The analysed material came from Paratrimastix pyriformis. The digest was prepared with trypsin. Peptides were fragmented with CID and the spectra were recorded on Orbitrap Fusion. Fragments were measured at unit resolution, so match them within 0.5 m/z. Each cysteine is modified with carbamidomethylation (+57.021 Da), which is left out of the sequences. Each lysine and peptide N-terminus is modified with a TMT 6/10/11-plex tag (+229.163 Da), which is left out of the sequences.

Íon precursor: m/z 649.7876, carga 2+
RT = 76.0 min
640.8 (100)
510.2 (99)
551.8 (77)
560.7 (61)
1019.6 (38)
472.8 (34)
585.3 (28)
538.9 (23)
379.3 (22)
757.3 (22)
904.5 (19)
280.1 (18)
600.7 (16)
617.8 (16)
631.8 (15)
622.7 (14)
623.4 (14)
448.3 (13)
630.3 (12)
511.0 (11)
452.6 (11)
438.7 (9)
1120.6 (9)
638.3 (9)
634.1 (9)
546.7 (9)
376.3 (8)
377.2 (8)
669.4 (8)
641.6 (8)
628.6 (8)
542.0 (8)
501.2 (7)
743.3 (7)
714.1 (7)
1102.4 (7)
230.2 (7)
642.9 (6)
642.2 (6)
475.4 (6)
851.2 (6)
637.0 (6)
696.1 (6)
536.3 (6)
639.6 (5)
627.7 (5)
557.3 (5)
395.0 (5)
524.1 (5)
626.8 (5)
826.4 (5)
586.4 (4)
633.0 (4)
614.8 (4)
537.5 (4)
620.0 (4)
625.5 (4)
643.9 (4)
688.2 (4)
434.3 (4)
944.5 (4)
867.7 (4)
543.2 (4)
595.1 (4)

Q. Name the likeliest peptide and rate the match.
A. AFHGDFDTC, probability 99%

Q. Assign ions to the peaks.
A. 280.1 -> y2, 395.0 -> y3, 851.2 -> y7, 448.3 -> b2, 585.3 -> b3, 642.2 -> b4, 757.3 -> b5, 379.3 -> b5^2+, 904.5 -> b6, 1019.6 -> b7, 510.2 -> b7^2+, 1120.6 -> b8, 560.7 -> b8^2+, 524.1 -> y4-H2O, 551.8 -> b8-H2O^2+, 557.3 -> a3, 640.8 -> prec-H2O^2+, 586.4 -> b3 isotope

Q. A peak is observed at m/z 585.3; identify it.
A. That's b3 at m/z 585.3, in other words the first 3 residues (AFH), charge 1+.

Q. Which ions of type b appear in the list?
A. b2, b3, b4, b5, b6, b7 and b8.

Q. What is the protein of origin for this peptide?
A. Lysine--tRNA ligase (PAPYR_3512, A0ABQ8UMQ7), residues 172 to 180.